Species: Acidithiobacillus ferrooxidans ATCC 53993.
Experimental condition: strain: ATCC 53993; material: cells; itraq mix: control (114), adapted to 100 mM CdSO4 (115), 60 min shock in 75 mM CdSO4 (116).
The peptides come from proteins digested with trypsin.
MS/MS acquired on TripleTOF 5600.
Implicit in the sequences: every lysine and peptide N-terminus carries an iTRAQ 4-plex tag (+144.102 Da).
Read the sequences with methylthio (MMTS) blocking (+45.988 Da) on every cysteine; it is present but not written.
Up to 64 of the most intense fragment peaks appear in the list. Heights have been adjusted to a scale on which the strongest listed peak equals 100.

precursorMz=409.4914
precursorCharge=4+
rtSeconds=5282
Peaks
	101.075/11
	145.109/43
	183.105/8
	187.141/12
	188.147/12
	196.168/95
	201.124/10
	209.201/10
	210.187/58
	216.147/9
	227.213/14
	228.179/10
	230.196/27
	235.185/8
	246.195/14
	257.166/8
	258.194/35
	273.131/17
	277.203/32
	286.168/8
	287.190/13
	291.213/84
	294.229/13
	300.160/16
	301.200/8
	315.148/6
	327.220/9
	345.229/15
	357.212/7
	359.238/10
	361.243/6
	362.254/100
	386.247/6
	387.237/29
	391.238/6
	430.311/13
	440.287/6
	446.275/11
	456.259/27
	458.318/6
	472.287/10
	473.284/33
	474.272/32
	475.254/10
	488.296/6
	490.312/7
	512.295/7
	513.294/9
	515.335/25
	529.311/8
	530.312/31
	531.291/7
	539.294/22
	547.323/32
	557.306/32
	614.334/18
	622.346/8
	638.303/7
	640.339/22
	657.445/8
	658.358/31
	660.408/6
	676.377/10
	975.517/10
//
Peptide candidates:
1. LESTTLADLGQAK: 99%
Modifications: only the fixed ones | Elemental formula: C65[13C]6H123N17[15N]2O24 | Monoisotopic mass: 1633.9130 Da | Precursor error: +14.3 ppm | Backbone bonds with an ion: 8 of 12 | Source protein: Chaperonin GroEL (groEL, B5EN19) | Position in protein: 309-321 | Species: Acidithiobacillus ferrooxidans | Neutral mass: 1633.936 Da
Ion assignments:
145.109	whole tag
230.196	a1
258.194	b1
291.213	y1
345.229	y2-NH3
359.238	a2
362.254	y2
387.237	b2
446.275	a3
456.259	b3-H2O
473.284	y3-NH3
474.272	b3
490.312	y3
530.312	y4-NH3
557.306	b4-H2O
658.358	b5-H2O
660.408	y5
676.377	b5
975.517	b8